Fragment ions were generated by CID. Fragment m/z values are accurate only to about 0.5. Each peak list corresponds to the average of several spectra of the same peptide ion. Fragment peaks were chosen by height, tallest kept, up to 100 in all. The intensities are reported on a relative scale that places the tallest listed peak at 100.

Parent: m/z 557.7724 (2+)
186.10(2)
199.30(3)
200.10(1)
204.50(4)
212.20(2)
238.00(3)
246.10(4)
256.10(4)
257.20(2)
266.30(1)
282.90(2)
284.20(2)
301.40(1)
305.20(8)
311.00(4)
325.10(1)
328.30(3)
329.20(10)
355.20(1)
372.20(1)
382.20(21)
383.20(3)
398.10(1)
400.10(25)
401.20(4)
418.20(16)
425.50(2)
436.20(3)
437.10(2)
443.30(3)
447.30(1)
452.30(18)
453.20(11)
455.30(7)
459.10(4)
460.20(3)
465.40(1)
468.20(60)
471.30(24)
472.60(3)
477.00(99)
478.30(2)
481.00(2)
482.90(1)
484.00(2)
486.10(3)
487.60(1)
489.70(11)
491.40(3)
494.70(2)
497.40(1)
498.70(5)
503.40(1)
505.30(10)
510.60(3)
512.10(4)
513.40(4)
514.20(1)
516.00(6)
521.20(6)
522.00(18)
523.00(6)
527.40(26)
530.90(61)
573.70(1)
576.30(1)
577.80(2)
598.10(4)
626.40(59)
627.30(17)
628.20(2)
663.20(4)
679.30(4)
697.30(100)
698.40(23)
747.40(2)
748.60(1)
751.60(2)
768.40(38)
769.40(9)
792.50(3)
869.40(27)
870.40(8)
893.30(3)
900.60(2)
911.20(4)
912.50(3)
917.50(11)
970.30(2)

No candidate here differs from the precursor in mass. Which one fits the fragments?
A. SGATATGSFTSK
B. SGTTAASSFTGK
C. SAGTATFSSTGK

The peptide is SGTTAASSFTGK (B).

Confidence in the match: almost certain, 99%
Peaks accounted for:
ion	m/z
b3	246.10
y3	305.20
b4-H2O	329.20
b5-H2O	400.10
b5	418.20
y4	452.30
b6-H2O	471.30
y10-H2O²⁺	477.00
y11-H2O²⁺	505.30
y5-H2O	521.20
y6	626.40
y6 M+1	627.30
b8	663.20
y7-H2O	679.30
y7	697.30
y7 M+1	698.40
y8	768.40
y8 M+1	769.40
y9	869.40
y9 M+1	870.40